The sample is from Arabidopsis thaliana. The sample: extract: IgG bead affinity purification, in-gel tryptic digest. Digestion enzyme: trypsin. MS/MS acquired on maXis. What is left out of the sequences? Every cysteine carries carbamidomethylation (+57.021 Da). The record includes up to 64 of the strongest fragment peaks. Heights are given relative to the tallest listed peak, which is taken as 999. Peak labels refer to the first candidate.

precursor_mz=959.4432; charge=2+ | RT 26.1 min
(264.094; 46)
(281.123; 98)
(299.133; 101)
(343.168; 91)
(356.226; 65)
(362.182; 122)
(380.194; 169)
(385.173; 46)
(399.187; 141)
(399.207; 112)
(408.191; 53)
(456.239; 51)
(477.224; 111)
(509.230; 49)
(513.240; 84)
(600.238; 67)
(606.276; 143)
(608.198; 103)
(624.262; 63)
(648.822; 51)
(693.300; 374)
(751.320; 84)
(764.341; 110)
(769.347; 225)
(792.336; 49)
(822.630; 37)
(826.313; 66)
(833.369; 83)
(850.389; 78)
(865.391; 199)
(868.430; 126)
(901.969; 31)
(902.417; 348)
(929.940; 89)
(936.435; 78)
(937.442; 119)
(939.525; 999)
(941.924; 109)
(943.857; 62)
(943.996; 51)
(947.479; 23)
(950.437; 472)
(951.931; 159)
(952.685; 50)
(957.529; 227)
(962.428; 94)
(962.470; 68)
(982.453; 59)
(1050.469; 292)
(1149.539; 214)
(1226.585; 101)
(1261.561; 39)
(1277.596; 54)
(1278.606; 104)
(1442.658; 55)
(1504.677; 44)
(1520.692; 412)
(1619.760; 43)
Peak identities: 477.224 y4 | 606.276 y5 | 693.300 y6 | 764.341 y7 | 865.391 y8 | 936.435 y9 | 1050.469 y10 | 1149.539 y11 | 1277.596 y12 | 1520.692 y14 | 1619.760 y15 | 902.417 y17++ | 299.133 b3 | 513.240 b5 | 769.347 b7 | 868.430 b8 | 982.453 b9 | 281.123 b3-H2O | 380.194 b4-H2O | 624.262 b6-NH3 | 850.389 b8-H2O | 950.437 p-H2O++ | 399.187 internal PSVD
Ranking: {"NPSVDQQVNATASEESNK": "99%"}
Formula: C76H124N24O34; Calculated mass: 1916.8712 Da; Precursor error: +0.3 ppm; Matched intensity: 53%; Bond coverage: 13 of 17; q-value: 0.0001; Observed mass: 1916.872 Da